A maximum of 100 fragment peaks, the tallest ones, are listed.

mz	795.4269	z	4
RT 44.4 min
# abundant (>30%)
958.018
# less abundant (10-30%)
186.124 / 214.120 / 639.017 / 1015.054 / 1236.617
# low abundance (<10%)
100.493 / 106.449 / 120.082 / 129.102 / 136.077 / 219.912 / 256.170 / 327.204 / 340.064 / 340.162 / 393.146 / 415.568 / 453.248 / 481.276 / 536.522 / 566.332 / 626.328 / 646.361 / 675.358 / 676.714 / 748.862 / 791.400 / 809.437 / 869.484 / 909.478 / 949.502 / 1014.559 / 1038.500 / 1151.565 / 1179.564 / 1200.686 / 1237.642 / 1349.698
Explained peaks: y18^2 at 958.018, y18^3 at 639.017, b2 at 214.120, a2 at 186.124, y19^2 iso1 at 1015.054, y11 at 1236.617, imm(F) at 120.082, y19^2 at 1014.559, y17^2 at 909.478, b10 at 1151.565, b9 at 1038.500, y18-NH3^2 at 949.502, int. PGGQLL at 566.332, b3 at 327.204, y12 at 1349.698, y7-NH3 at 809.437, b6 at 646.361, imm(Y) at 136.077, b7-H2O at 791.400, y5 at 626.328, int. YDN at 393.146, y12^2 at 675.358, b5-H2O at 481.276, int. PGGQL at 453.248, y19^3 at 676.714, int. PGGQ at 340.162
Best match: NVITAFYDNLLPGGQLLIGHSESLHNISR
Assignment confidence: 90%
Other contenders: none found
Elemental formula: C142H224N40O43; Theoretical neutral mass: 3177.6571 Da; Matched intensity: 83%; Cleavages seen: 10 of 28; From protein: protein-glutamate O-methyltransferase (C3Y92_05190, A0A4P6HNE5); Protein positions: 247-275; Measured neutral mass: 3177.678 Da; Stretches of unproven order: N1-V2, T4-F6, Y7-N9, G13-L17, G19-L24, H25-R29

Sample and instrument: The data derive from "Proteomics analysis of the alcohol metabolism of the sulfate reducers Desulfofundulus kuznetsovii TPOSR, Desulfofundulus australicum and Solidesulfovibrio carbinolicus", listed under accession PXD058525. Recorded for this sample: material: cells; genotype: wild type; treatment: electron donor: ethanol; dose: 20 mM; medium: sulfate basal medium with cobalt and vitamin B12; time: mid-exponential phase. Protease for the digest: trypsin. MS instrument: Orbitrap Exploris 480 | fragmentation: HCD.